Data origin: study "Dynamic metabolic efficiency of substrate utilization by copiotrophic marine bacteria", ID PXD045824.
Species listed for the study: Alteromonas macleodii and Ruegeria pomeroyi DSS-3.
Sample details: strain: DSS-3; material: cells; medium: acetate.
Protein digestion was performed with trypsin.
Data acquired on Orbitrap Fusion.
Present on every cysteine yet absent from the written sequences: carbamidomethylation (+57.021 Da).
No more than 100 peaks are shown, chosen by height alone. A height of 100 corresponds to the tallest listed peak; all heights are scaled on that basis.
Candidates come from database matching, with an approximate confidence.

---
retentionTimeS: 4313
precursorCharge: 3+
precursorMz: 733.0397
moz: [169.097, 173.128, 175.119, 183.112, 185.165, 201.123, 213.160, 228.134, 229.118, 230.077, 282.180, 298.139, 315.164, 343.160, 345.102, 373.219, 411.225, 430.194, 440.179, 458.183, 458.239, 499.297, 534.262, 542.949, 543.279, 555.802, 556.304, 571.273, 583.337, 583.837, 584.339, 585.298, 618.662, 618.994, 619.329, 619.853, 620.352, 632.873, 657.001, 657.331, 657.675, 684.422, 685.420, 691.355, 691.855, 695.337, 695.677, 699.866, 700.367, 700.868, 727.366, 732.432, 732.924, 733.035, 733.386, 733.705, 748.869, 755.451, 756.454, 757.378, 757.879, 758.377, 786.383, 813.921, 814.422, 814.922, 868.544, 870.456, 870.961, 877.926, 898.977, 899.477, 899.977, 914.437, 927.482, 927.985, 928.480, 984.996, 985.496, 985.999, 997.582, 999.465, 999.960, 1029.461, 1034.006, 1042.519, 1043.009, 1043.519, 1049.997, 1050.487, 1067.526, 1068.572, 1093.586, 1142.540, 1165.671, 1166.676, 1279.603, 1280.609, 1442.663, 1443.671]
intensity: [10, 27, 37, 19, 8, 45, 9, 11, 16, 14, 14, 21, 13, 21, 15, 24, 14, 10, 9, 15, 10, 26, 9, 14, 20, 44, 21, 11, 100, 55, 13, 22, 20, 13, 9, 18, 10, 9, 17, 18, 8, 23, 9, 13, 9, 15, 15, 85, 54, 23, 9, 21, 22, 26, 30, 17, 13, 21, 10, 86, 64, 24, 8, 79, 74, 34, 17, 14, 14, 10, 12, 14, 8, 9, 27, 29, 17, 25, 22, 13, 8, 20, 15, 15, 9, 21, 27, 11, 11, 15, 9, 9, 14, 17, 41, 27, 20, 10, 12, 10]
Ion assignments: y1 = 175.119, y4 = 458.239, y10++ = 555.802, y11++ = 619.853, y12++ = 699.866, y13++ = 757.378, y14++ = 813.921, y16++ = 898.977, y17++ = 927.482, y17+++ = 618.662, y18++ = 984.996, y18+++ = 657.001, y19++ = 1042.519, b2 = 229.118, b5 = 458.183, b6 = 571.273, b14++ = 748.869, b16++ = 870.456, y10-NH3 = 1093.586, y12-NH3++ = 691.355, y19-NH3++ = 1034.006, b5-H2O = 440.179, a2 = 201.123, a5 = 430.194, a6 = 543.279, precursor-NH3+++ = 727.366, precursor+++ = 733.035, int(GGL) = 228.134, int(DGG) = 230.077, int(DGGL) = 343.160, int(DDGG) = 345.102, y10++ M+1 = 556.304, y17+++ M+1 = 618.994, y17+++ M+2 = 619.329, y11++ M+1 = 620.352, y18+++ M+1 = 657.331, y12-NH3++ M+1 = 691.855, y12++ M+1 = 700.367, y12++ M+2 = 700.868, y13++ M+1 = 757.879, y13++ M+2 = 758.377, y14++ M+1 = 814.422, y14++ M+2 = 814.922, b16++ M+1 = 870.961, y16++ M+1 = 899.477, y16++ M+2 = 899.977, y17++ M+1 = 927.985, y17++ M+2 = 928.480, y18++ M+1 = 985.496, y18++ M+2 = 985.999
Best hit: LDDGGLIDCKPVNVSRPGER (confident)
Mods: only the fixed ones | Elemental formula: C91H153N29O32S | Monoisotopic mass: 2196.0957 Da | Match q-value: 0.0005 | Protein's organism: Ruegeria pomeroyi | Neutral mass: 2196.097 Da
Probable co-eluting peptide: LSVPAELAGKPVQR (2+), giving y4 = 499.297, y7 = 755.451, y9 = 997.582, y11 = 1165.671